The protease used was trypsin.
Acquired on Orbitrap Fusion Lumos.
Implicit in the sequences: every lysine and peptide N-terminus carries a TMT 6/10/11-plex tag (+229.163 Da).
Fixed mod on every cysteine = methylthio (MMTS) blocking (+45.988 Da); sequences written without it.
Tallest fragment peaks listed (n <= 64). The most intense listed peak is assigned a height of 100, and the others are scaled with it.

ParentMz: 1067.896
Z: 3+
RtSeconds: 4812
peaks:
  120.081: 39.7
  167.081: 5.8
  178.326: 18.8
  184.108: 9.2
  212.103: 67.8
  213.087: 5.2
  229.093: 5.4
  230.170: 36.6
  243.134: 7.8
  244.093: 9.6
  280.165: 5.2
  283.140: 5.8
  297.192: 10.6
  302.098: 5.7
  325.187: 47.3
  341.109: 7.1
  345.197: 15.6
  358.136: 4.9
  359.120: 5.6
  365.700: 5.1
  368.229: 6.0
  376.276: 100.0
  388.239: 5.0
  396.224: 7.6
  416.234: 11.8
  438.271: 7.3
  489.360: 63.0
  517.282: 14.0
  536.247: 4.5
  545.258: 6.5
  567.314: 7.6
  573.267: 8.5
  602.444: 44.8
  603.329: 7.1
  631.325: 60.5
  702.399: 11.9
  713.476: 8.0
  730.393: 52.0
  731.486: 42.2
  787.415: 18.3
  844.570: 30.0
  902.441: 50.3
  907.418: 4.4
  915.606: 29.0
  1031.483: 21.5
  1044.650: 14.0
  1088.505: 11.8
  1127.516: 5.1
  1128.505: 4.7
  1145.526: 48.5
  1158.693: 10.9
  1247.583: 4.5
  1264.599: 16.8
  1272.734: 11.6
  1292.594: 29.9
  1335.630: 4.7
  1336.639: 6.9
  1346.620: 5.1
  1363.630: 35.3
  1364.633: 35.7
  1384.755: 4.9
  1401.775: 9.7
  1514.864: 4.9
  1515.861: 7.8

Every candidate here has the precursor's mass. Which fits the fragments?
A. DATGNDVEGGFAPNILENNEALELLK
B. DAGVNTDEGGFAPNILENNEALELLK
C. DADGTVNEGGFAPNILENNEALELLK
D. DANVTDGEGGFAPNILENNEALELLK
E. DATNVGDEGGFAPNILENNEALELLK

Option E: DATNVGDEGGFAPNILENNEALELLK. Matches (b and y ions) = 20 for A, 20 for B, 19 for C, 20 for D and 23 for E.

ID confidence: secure, 99%
Annotation: {"y1": 376.276, "y2": 489.360, "y3": 602.444, "y4": 731.486, "y5": 844.570, "y6": 915.606, "y7": 1044.650, "y8": 1158.693, "y9": 1272.734, "y10": 1401.775, "y11": 1514.864, "b1": 345.197, "b2": 416.234, "b3": 517.282, "b4": 631.325, "b5": 730.393, "b6": 787.415, "b7": 902.441, "b8": 1031.483, "b9": 1088.505, "b10": 1145.526, "b11": 1292.594, "b12": 1363.630, "y4-18": 713.476, "y10-17": 1384.755, "b10-18": 1127.516, "b10-17": 1128.505, "a2": 388.239, "a4": 603.329, "a5": 702.399, "a11": 1264.599, "a12": 1335.630, "internal-PN-28": 184.108, "internal-PN": 212.103, "internal-NN": 229.093, "internal-LE": 243.134, "internal-EN": 244.093, "internal-APN": 283.140, "internal-GDE": 302.098, "internal-PNI": 325.187, "internal-ENN": 358.136, "internal-GDEG": 359.120, "internal-APNI": 396.224, "internal-PNIL": 438.271, "internal-PNILE": 567.314, "imm F": 120.081, "whole tag": 230.170, "a12 iso1": 1336.639, "b12 iso1": 1364.633, "y11 iso1": 1515.861}